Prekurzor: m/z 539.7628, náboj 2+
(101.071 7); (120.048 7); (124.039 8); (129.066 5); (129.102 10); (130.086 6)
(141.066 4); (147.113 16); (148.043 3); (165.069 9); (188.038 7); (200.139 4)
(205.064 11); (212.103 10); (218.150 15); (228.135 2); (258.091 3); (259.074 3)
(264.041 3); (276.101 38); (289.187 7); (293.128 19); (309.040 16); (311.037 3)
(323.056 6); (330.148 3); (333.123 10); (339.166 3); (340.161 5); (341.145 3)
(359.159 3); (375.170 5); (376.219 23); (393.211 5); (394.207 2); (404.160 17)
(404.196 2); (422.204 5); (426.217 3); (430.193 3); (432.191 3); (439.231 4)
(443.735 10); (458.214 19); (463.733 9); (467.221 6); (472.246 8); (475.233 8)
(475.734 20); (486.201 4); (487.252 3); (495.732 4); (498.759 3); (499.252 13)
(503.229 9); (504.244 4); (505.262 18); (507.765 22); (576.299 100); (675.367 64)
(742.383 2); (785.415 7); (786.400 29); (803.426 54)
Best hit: AGM[+15.9949]QVAESAAK 99%
PTMs: oxidation on M3; Precursor error: -1.3 ppm; Backbone bonds with an ion: 10 of 10; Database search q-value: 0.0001
What each peak is:
(101.071 7) <a_2>; (120.048 7) <none>; (124.039 8) <none>; (129.066 5) <b_2>; (129.102 10) <y_1-18>; (130.086 6) <y_1-17>
(141.066 4) <none>; (147.113 16) <y_1>; (148.043 3) <none>; (165.069 9) <none>; (188.038 7) <none>; (200.139 4) <y_2-18>
(205.064 11) <internal GM[+15.9949]>; (212.103 10) <b_3-64>; (218.150 15) <y_2>; (228.135 2) <internal QV>; (258.091 3) <b_3-18>; (259.074 3) <none>
(264.041 3) <none>; (276.101 38) <b_3>; (289.187 7) <y_3>; (293.128 19) <none>; (309.040 16) <none>; (311.037 3) <none>
(323.056 6) <none>; (330.148 3) <none>; (333.123 10) <internal GM[+15.9949]Q>; (339.166 3) <none>; (340.161 5) <b_4-64>; (341.145 3) <none>
(359.159 3) <none>; (375.170 5) <internal M[+15.9949]QV>; (376.219 23) <y_4>; (393.211 5) <y_8-18^2>; (394.207 2) <none>; (404.160 17) <b_4>
(404.196 2) <none>; (422.204 5) <none>; (426.217 3) <none>; (430.193 3) <none>; (432.191 3) <internal GM[+15.9949]QV>; (439.231 4) <b_5-64>
(443.735 10) <y_9-64^2>; (458.214 19) <none>; (463.733 9) <none>; (467.221 6) <y_9-17^2>; (472.246 8) <y_10-64^2>; (475.233 8) <a_5>
(475.734 20) <y_9^2>; (486.201 4) <b_5-17>; (487.252 3) <y_5-18>; (495.732 4) <y_10-17^2>; (498.759 3) <none>; (499.252 13) <none>
(503.229 9) <b_5>; (504.244 4) <y_10^2>; (505.262 18) <y_5>; (507.765 22) <precursor-64^2>; (576.299 100) <y_6>; (675.367 64) <y_7>
(742.383 2) <none>; (785.415 7) <y_8-18>; (786.400 29) <y_8-17>; (803.426 54) <y_8>

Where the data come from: Digested with trypsin. Mass spectrometer: Orbitrap Exploris 480. Fragmentation method: HCD.